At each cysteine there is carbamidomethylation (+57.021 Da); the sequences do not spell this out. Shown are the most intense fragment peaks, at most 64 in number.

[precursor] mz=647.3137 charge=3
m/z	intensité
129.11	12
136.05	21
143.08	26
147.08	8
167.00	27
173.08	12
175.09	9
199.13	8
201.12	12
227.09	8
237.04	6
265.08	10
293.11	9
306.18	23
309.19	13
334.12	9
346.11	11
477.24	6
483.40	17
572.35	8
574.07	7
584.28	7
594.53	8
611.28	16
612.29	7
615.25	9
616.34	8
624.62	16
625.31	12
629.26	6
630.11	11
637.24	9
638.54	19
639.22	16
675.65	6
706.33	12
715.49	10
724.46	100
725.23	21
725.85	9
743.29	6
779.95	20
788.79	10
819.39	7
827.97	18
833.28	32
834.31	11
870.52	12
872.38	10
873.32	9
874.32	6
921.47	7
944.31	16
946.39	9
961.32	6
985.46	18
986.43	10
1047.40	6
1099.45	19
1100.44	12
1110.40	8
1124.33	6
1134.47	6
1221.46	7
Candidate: VTYEPESSTGGEEKGTLR, 0.99
Mods: none
Precursor mass error: +1.1 ppm
Share of listed intensity explained: 33%
Backbone bonds with an ion: 8 of 17
Order not shown by the fragments: V1-T2, P5-E6, G10-L17
Annotated peaks: Imm-Y at 136.05, a2 at 173.08, y1 at 175.09, b2 at 201.12, b3-H2O at 346.11, y14 3+ at 483.40, b5-H2O at 572.35, y12 2+ at 611.28, y14-H2O 2+ at 715.49, y14 2+ at 724.46, y15 2+ at 788.79, y16 2+ at 870.52, y8-NH3 at 872.38, y9 at 946.39, y10 at 1047.40, y11 at 1134.47, y12 at 1221.46

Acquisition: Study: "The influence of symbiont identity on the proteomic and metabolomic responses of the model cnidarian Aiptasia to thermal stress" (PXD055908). organism=Exaiptasia diaphana. The sample: material: host tissue fraction (symbionts removed). Proteins were proteolysed with trypsin. Spectra were recorded on Orbitrap Fusion Lumos using HCD fragmentation. Fragments were measured at unit resolution, so match them within 0.5 m/z.